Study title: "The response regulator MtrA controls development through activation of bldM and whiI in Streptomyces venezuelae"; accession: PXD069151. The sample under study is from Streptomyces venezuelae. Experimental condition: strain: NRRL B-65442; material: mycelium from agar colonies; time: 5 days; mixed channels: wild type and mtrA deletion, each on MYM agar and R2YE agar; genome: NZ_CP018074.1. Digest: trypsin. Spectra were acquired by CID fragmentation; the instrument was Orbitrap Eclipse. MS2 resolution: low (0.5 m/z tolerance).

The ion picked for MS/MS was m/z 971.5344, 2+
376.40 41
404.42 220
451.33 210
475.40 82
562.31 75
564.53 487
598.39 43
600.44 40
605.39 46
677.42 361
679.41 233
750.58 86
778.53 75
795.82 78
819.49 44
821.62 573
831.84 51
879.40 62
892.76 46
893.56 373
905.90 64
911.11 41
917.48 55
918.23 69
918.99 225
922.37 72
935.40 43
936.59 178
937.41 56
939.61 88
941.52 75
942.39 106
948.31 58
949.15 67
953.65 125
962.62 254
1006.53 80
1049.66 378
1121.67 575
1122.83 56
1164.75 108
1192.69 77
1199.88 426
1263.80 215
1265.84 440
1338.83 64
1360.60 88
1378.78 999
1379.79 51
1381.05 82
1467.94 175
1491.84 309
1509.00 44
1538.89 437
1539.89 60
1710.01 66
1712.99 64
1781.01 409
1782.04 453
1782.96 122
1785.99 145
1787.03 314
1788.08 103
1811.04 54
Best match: [+304.2071]-VASDTDLDAADLK[+304.2071]
How sure: 99%
Also possible: none close
Modified residues: a TMTpro tag on the N-terminus and a TMTpro tag on K13
Calculated mass: 1941.0552 Da
Precursor error: -0.5 ppm
Bond coverage: 12 of 12
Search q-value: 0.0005
From protein: Pyruvate, phosphate dikinase (DEJ46_27030, A0A5P2AVK7)
Precursor neutral mass: 1941.054 Da
Residues the ladder does not order: none
Identified fragments:
a1: 376.40
b1: 404.42
y1: 451.33
b2: 475.40
b3: 562.31
y2: 564.53
b4: 677.42
y3: 679.41
y4: 750.58
b5: 778.53
y5: 821.62
b6: 893.56
y6: 936.59
y6 isotope: 937.41
parent-H2O++: 962.62
b7: 1006.53
y7: 1049.66
b8: 1121.67
b8 isotope: 1122.83
y8: 1164.75
b9: 1192.69
b10: 1263.80
y9: 1265.84
b11: 1378.78
b11 isotope: 1379.79
y11: 1467.94
b12: 1491.84
y12: 1538.89
y12 isotope: 1539.89